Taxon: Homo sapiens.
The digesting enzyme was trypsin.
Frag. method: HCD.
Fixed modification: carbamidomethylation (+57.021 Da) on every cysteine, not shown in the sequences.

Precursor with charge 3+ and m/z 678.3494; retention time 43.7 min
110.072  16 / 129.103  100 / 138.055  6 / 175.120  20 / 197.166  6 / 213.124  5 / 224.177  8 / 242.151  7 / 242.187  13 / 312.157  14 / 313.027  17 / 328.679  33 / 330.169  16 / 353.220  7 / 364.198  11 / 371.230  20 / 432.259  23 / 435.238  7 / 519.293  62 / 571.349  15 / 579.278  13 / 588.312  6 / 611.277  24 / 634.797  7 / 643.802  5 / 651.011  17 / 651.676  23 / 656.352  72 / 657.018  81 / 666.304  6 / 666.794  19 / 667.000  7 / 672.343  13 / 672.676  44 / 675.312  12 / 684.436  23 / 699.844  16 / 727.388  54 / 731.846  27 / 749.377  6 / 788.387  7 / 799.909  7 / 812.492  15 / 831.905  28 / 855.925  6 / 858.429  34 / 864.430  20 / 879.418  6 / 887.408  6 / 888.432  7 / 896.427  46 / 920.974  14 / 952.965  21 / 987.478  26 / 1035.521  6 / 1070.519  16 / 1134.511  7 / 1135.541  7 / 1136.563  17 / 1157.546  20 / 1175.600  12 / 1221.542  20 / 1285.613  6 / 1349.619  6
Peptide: KLESLLQSM(ox)EMAHSGSLR 0.99
Formula: C84H145N25O29S2 | Intensity explained: 77% | Protein match: Syntabulin (SYBU, Q9NX95) | Protein positions: 368-385 | Order not shown by the fragments: G15-L17
Assigned peaks: 110.072 = H immonium | 175.120 = y(1) | 224.177 = b(2)-H2O | 242.151 = int LQ | 242.187 = b(2) | 312.157 = int LES-H2O | 328.679 = y(6)^2+ | 330.169 = int LES | 353.220 = b(3)-H2O | 364.198 = y(7)^2+ | 371.230 = b(3) | 432.259 = y(4) | 519.293 = y(5) | 571.349 = b(5) | 579.278 = y(11)-CH4SO^2+ | 588.312 = b(10)^2+ | 611.277 = y(11)^2+ | 656.352 = y(6) | 657.018 = precursor-CH4SO^3+ | 666.304 = y(12)-H2O^2+ | 666.794 = y(12)-NH3^2+ | 672.343 = precursor-H2O^3+ | 672.676 = precursor-NH3^3+ | 675.312 = y(12)^2+ | 684.436 = b(6) | 699.844 = y(13)-CH4SO^2+ | 727.388 = y(7) | 731.846 = y(13)^2+ | 788.387 = y(14)^2+ | 799.909 = y(15)-CH4SO^2+ | 812.492 = b(7) | 831.905 = y(15)^2+ | 858.429 = y(8) | 864.430 = y(16)-CH4SO^2+ | 896.427 = y(16)^2+ | 920.974 = y(17)-CH4SO^2+ | 952.965 = y(17)^2+ | 987.478 = y(9) | 1134.511 = y(10) | 1157.546 = y(11)-CH4SO | 1175.600 = b(10) | 1221.542 = y(11)